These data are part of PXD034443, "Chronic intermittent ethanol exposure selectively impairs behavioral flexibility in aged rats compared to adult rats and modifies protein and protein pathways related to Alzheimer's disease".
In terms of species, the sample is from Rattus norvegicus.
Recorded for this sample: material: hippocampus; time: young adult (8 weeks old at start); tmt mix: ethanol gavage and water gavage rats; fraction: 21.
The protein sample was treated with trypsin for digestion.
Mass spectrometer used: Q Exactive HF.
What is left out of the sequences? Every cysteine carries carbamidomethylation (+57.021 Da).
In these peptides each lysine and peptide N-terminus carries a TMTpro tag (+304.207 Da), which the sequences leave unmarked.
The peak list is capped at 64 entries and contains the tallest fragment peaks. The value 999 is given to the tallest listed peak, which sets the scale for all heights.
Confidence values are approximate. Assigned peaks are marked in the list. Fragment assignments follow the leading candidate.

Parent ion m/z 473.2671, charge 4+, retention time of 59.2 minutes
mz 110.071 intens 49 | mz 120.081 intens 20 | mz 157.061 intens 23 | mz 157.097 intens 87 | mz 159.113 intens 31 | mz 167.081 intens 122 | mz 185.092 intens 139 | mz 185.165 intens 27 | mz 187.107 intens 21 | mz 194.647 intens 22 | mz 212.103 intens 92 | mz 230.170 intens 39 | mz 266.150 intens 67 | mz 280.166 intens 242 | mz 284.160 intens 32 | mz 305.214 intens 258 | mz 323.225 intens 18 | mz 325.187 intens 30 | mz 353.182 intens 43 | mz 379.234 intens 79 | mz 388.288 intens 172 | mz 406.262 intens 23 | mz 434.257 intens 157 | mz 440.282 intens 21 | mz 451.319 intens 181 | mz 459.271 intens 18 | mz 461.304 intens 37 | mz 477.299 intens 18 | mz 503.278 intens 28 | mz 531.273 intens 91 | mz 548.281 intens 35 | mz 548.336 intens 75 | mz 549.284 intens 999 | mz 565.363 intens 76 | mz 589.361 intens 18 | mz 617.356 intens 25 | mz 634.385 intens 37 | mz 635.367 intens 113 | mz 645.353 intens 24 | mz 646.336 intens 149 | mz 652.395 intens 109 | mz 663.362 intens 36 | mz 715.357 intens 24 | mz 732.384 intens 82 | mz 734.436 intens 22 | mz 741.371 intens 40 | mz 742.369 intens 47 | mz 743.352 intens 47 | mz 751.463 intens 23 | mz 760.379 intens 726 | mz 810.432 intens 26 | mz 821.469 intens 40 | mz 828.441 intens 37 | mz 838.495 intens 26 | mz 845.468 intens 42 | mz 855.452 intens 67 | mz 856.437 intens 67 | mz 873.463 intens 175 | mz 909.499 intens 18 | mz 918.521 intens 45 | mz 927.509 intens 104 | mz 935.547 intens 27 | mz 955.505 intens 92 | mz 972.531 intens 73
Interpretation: unidentified